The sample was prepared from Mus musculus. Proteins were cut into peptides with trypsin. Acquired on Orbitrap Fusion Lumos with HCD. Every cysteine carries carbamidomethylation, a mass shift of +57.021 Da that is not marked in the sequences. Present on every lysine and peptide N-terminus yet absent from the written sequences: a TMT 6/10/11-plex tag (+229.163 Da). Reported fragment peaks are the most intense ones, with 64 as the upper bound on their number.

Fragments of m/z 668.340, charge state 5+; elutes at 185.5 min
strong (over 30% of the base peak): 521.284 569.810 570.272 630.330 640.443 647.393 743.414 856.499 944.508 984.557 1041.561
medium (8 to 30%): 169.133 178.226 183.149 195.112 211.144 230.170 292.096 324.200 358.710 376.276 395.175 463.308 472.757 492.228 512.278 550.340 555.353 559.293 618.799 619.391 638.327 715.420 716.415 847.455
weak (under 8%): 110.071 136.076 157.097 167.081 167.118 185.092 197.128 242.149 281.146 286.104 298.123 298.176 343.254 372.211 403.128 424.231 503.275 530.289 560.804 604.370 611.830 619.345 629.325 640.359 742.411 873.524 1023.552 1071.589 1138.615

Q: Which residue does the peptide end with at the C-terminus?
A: K, that is, lysine.

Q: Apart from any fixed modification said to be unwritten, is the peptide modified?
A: Yes, list oxidation on M9 and phosphorylation on S23.

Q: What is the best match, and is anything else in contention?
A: EAEALLQSM(ox)GLTTDSPIVPPPMS(ph)PSSK
Confidence: firm, 99%

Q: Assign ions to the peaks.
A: 376.28 y1 | 463.31 y2 | 550.34 y3 | 647.39 y4 | 324.20 y4^2 | 570.27 y8^2 | 618.80 y9^2 | 559.29 b3 | 630.33 b4 | 743.41 b5 | 856.50 b6 | 984.56 b7 | 1071.59 b8 | 716.42 y5-98 | 358.71 y5-98^2 | 847.46 y6-98 | 424.23 y6-98^2 | 944.51 y7-98 | 472.76 y7-98^2 | 1041.56 y8-98 | 521.28 y8-98^2 | 1138.62 y9-98 | 569.81 y9-98^2 | 619.35 y10-98^2 | 715.42 a5 | 157.10 int(SP-28) | 167.08 int(SP-18) | 167.12 int(PP-28) | 169.13 int(VP-28) | 183.15 int(PI-28) | 185.09 int(SP) | 195.11 int(PP) | 197.13 int(VP) | 211.14 int(PI) | 242.15 int(LQ) | 292.10 int(SM(ox)G) | 298.18 int(SPI) | 230.17 tag ion